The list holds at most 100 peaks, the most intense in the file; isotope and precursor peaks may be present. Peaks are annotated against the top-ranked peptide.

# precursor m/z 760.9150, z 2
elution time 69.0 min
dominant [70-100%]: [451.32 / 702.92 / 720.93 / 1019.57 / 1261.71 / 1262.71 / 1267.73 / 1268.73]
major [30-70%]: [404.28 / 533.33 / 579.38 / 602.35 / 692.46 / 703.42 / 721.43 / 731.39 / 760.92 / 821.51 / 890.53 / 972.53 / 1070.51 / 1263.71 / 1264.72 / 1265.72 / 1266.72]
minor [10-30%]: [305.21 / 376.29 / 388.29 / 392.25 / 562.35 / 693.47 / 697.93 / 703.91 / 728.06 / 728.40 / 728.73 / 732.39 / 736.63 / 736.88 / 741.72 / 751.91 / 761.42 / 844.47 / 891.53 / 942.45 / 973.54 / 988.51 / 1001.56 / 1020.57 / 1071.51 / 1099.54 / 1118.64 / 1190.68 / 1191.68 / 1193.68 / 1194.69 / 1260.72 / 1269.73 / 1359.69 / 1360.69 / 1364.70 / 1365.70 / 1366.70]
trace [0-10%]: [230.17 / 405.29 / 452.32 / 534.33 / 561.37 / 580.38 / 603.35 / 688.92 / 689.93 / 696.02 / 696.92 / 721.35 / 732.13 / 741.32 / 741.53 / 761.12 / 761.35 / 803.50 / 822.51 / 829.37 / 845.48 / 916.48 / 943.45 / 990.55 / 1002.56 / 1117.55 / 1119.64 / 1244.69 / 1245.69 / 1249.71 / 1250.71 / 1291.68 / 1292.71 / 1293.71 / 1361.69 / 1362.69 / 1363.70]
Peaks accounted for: y6-H3PO4 at 1019.57, y1 at 451.32, b1 at 404.28, b2 at 533.33, y5-H3PO4 at 890.53, prec²⁺ at 760.92, b6-H3PO4 at 972.53, y3 at 692.46, b3-H3PO4 at 602.35, y2 at 579.38, b4-H3PO4 at 731.39, y4 at 821.51, b6 at 1070.51, prec²⁺ iso1 at 761.42, y6-H3PO4 iso1 at 1020.57, b5-H3PO4 at 844.47, b5 at 942.45, y5 at 988.51, a1 at 376.29, b6-H3PO4 iso1 at 973.54, y2-NH3 at 562.35, intact tag at 305.21, y5-H3PO4 iso1 at 891.53, b6 iso1 at 1071.51, y6-H2O at 1099.54, b4-H3PO4 iso1 at 732.39, y3 iso1 at 693.47, prec-H2O²⁺ at 751.91, y4 iso1 at 822.51, y1 iso1 at 452.32, y4-H2O at 803.50, b3-H3PO4 iso1 at 603.35, b2 iso1 at 534.33, b5-H3PO4 iso1 at 845.48, b1 iso1 at 405.29, b5 iso1 at 943.45, y2-H2O at 561.37, y6 at 1117.55, y2 iso1 at 580.38, b4 at 829.37
Ranking:
1) [+304.2071]-VES[+79.9663]ELQK[+304.2071] (99%)
Modifications: a TMTpro tag on the N-terminus, phosphorylation on S3 and a TMTpro tag on K7 | Calculated mass: 1519.8144 Da | Cleavages seen: 6 of 6 | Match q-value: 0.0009 | Source protein: Uncharacterized protein (PF3D7_0721800, Q8IBN3) | Observed mass: 1519.815 Da

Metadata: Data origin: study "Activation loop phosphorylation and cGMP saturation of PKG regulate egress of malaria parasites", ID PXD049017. The sample was taken from Plasmodium falciparum 3D7. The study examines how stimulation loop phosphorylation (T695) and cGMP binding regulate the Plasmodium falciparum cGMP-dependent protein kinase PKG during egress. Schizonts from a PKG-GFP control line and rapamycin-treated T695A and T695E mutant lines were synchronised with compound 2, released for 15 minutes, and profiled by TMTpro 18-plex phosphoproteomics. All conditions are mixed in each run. Conditions of this sample: strain: 3D7; material: schizonts; treatment: compound 2 for 2 h then washout for 15 min; extract: phosphopeptides (SMOAC TiO2 and Fe-NTA), high pH reversed-phase fraction; tmt mix: PKG-GFP control, pkg T695A and pkg T695E lines (rapamycin treated), 3 biological x 2 technical replicates; fraction: 4. Proteolytic enzyme: trypsin. Spectra from Orbitrap Eclipse, fragmentation method CID.